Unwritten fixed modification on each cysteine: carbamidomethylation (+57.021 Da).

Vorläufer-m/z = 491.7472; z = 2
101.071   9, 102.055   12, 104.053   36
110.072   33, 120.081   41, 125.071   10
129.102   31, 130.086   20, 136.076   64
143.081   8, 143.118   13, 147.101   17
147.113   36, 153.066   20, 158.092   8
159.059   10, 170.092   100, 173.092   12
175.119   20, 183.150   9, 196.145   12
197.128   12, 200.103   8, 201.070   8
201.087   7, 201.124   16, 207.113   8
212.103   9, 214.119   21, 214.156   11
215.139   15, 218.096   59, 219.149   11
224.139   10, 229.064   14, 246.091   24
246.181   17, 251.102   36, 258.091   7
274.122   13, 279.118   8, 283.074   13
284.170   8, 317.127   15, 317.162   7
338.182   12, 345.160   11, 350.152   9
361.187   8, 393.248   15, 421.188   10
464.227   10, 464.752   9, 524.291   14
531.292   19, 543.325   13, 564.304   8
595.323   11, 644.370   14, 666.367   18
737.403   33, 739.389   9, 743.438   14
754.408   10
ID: NMAAAMFVK
Match confidence: 99%
Formula: C43H71N11O11S2
Monoisotopic mass: 981.4776 Da
Error: +2.3 ppm
Cleavages seen: 7 of 8
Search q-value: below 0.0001
From protein: EML-like second beta-propeller domain-containing protein (CHLRE_06g303400v5, A0A2K3DR49)
Organism: Chlamydomonas reinhardtii
Neutral mass: 981.480 Da
Interpreted peaks: y1 (147.113), y2 (246.181), y3 (393.248), y4 (524.291), y5 (595.323), y6 (666.367), y7 (737.403), b2 (246.091), b3 (317.127), y1-18 (129.102), y1-17 (130.086), b2-17 (229.064), a2 (218.096), internal-AAA (214.119), internal-MAA (274.122), internal-MAAA (345.160), internal-AMF (350.152), internal-AAMF (421.188), immonium M (104.053), immonium F (120.081)

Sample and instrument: The sample is from Chlamydomonas reinhardtii. Protease: trypsin. Fragmentation was carried out by HCD, with Q Exactive HF as the instrument.